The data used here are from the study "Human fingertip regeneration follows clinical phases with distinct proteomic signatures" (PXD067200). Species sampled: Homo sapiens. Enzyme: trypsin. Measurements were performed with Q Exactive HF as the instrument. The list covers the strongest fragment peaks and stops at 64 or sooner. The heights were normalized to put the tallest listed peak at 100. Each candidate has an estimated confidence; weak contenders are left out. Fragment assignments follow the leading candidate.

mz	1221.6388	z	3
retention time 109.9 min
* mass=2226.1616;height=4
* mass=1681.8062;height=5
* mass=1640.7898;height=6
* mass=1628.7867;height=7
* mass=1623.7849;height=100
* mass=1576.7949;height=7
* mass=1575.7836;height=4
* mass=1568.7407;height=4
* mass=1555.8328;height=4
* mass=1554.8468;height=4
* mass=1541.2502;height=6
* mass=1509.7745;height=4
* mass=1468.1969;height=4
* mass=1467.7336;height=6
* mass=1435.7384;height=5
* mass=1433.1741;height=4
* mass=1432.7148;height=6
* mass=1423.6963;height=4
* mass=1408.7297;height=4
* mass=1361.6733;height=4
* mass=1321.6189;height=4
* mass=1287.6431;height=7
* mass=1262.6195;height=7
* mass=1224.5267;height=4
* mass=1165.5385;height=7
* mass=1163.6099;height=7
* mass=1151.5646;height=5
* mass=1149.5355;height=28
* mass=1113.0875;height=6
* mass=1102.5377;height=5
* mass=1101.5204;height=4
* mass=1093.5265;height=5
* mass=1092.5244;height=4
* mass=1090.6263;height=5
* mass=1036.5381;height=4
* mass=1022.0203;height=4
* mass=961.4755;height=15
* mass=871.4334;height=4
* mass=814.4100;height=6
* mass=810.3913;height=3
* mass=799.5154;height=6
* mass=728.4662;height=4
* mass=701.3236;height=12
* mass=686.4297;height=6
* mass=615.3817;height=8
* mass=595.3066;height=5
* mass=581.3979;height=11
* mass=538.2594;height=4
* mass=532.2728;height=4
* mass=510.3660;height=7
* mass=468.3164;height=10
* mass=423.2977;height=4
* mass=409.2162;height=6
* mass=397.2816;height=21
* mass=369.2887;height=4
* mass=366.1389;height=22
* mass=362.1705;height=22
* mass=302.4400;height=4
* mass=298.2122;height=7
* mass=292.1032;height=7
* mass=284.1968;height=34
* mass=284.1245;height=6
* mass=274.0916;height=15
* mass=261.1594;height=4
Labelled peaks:
m/z 284.1968: b3
m/z 298.2122: int. LIA
m/z 369.2887: a4
m/z 397.2816: b4
m/z 510.3660: b5
m/z 581.3979: b6
m/z 595.3066: y5
m/z 728.4662: b7
m/z 799.5154: b8
m/z 1036.5381: y9
m/z 1090.6263: b10
m/z 1093.5265: y18-H2O^2
m/z 1102.5377: y18^2
m/z 1163.6099: b20-H2O^2
m/z 1423.6963: y23-H2O^2
m/z 1432.7148: y23^2
m/z 1468.1969: y24^2
m/z 1555.8328: y13
m/z 1568.7407: y26-NH3^2
m/z 1576.7949: b27-NH3^2
Sequence: ALVLIAFAQYLQQC(cam)PFEDHVK(ac)LVNEVTEFAK
Estimated probability: 25%
Runners-up: something unlisted, probability 75%
Precursor neutral mass: 3661.895 Da